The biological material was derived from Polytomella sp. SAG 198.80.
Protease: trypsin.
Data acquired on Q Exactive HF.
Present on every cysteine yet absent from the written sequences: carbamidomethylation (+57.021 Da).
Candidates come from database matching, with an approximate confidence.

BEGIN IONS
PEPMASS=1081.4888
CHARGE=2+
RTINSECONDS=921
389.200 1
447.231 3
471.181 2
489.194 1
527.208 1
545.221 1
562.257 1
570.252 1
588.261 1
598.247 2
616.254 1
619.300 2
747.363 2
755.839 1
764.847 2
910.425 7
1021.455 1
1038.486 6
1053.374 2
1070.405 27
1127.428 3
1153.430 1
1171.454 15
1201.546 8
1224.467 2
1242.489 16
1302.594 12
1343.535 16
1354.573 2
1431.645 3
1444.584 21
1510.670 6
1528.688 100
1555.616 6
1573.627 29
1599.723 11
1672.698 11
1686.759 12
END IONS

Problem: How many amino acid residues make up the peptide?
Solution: 19 residues long.

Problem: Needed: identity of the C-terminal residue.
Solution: It is arginine (R).

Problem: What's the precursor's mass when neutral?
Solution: The expression (m/z − 1.00728) × 2 evaluates to 2160.963 Da.

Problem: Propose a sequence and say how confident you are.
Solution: ATESSSAPETYQYQTEVDR
ID confidence: 90%

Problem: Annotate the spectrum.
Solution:
b6-H2O 545.22
b7-H2O 616.25
y5 619.30
y6 747.36
y12-H2O^2 755.84
y12^2 764.85
y7 910.43
y8-NH3 1021.46
y8 1038.49
y9 1201.55
y10 1302.59
y11 1431.65
y12-H2O 1510.67
y12 1528.69
y13 1599.72
y14 1686.76

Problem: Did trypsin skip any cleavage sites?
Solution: None present.

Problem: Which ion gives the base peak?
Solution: That peak, m/z 1528.688, is y12: the last 12 residues (PETYQYQTEVDR), charge 1+.